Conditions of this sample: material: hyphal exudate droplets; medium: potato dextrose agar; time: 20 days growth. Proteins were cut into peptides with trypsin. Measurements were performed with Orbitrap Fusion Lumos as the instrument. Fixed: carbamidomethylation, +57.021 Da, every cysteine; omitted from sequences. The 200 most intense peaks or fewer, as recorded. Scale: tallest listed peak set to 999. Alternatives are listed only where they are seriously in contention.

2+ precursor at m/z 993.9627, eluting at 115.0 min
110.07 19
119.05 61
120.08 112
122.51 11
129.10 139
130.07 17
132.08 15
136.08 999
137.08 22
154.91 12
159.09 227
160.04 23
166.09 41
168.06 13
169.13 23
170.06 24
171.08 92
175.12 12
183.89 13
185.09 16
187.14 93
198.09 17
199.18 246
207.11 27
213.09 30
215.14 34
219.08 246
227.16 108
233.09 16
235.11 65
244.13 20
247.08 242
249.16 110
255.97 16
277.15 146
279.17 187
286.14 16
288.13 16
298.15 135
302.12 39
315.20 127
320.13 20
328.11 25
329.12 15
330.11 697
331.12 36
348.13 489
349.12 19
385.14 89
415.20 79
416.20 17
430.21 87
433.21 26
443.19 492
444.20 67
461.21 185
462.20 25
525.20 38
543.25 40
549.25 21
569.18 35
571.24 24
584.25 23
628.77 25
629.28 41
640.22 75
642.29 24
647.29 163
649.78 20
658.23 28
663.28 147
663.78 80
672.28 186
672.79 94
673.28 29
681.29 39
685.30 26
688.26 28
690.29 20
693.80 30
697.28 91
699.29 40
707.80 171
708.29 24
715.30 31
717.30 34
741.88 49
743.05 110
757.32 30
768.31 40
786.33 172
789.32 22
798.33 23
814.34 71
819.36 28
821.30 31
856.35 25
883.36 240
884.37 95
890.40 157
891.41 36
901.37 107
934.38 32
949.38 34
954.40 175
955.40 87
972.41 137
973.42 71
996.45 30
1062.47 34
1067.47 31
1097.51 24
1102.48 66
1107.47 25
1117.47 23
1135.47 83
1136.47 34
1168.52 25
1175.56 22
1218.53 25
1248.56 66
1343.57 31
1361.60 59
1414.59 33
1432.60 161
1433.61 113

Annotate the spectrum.
imm. F 120.08 | imm. Y 136.08 | imm. Y isotope 137.08 | imm. W 159.09 | y1 166.09 | int(DP-CO) 185.09 | int(TI-CO) 187.14 | int(AY-CO) 207.11 | int(DP) 213.09 | int(TI) 215.14 | a2 219.08 | int(MT) 233.09 | int(AY) 235.11 | int(KD) 244.13 | b2 247.08 | int(YL-CO) 249.16 | int(YL) 277.15 | y2 279.17 | a3 320.13 | int(DPD) 328.11 | b3-H2O 330.11 | b3-H2O isotope 331.12 | b3 348.13 | b3 isotope 349.12 | int(PDDG) 385.14 | int(WKD) 430.21 | a4 433.21 | b4-H2O 443.19 | b4-H2O isotope 444.20 | b4 461.21 | b11-H2O(2+) 628.77 | b5-H2O 629.28 | b5 647.29 | b12-H2O(2+) 672.28 | b12-H2O(2+) isotope 672.79 | b12(2+) 681.29 | b13-H2O(2+) 707.80 | b13-NH3(2+) 708.29 | b14(2+) 798.33 | b7 890.40 | b7 isotope 891.41 | y10 1097.51 | b9 1102.48 | b12-H2O 1343.57 | b13-H2O 1414.59 | b13 1432.60 | b13 isotope 1433.61

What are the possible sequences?
DMTIWKDPDDGSAYLIF
Match probability: 0.99

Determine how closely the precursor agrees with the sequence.
A theoretical m/z of 993.9613 puts the error at +1.4 ppm.

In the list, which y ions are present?
y1, y2 and y10.

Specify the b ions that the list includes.
b2, b3, b4, b5, b7, b9, b12, b13 and b14.